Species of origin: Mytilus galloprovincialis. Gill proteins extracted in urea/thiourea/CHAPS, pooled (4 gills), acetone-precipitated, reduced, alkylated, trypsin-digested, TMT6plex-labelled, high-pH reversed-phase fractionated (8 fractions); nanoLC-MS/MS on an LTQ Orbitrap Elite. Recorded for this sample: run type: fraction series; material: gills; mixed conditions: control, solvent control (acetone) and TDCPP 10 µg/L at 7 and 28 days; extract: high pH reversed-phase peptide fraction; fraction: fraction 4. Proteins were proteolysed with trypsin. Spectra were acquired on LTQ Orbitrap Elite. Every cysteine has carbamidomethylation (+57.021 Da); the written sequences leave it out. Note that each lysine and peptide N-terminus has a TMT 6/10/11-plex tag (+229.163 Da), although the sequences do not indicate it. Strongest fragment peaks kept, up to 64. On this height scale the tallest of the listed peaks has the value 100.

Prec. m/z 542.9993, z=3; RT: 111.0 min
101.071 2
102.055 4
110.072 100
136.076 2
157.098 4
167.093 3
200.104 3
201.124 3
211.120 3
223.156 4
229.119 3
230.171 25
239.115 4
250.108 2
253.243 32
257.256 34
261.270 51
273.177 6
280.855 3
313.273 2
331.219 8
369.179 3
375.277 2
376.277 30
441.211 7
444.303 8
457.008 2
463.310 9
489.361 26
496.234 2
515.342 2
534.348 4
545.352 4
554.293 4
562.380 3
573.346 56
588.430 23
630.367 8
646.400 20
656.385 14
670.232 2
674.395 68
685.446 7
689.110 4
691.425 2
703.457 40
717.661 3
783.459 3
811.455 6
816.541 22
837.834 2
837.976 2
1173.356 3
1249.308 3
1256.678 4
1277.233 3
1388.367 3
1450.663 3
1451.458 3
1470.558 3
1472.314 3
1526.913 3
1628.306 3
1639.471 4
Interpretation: TLETHLDVIK
How sure: 0.99
Molecular formula: C68[13C]8H129N15[15N]2O21
Calculated mass: 1625.9758 Da
Precursor mass error: +0.2 ppm
Intensity explained: 66%
Bond coverage: 9 of 9
From protein: Enhancer of mRNA-decapping protein 4 (MGAL_10B064160, A0A8B6DVG0)
Organism: Mytilus galloprovincialis
Order taken from the database: none
Fragment assignments:
101.071 2 unknown
102.055 4 Imm-E
110.072 100 Imm-H
136.076 2 unknown
157.098 4 unknown
167.093 3 unknown
200.104 3 unknown
201.124 3 LD-CO internal
211.120 3 TH-CO internal
223.156 4 unknown
229.119 3 LD internal
230.171 25 cleaved tag
239.115 4 TH internal
250.108 2 unknown
253.243 32 unknown
257.256 34 unknown
261.270 51 unknown
273.177 6 unknown
280.855 3 unknown
313.273 2 unknown
331.219 8 b1+
369.179 3 unknown
375.277 2 unknown
376.277 30 y1+
441.211 7 unknown
444.303 8 b2+
457.008 2 unknown
463.310 9 unknown
489.361 26 y2+
496.234 2 unknown
515.342 2 unknown
534.348 4 unknown
545.352 4 a3+
554.293 4 unknown
562.380 3 unknown
573.346 56 b3+
588.430 23 y3+
630.367 8 unknown
646.400 20 a4+
656.385 14 b4-H2O+
670.232 2 unknown
674.395 68 b4+
685.446 7 y4-H2O+
689.110 4 unknown
691.425 2 unknown
703.457 40 y4+
717.661 3 unknown
783.459 3 a5+
811.455 6 b5+
816.541 22 y5+
837.834 2 unknown
837.976 2 unknown
1173.356 3 unknown
1249.308 3 unknown
1256.678 4 unknown
1277.233 3 unknown
1388.367 3 unknown
1450.663 3 unknown
1451.458 3 unknown
1470.558 3 unknown
1472.314 3 unknown
1526.913 3 unknown
1628.306 3 unknown
1639.471 4 unknown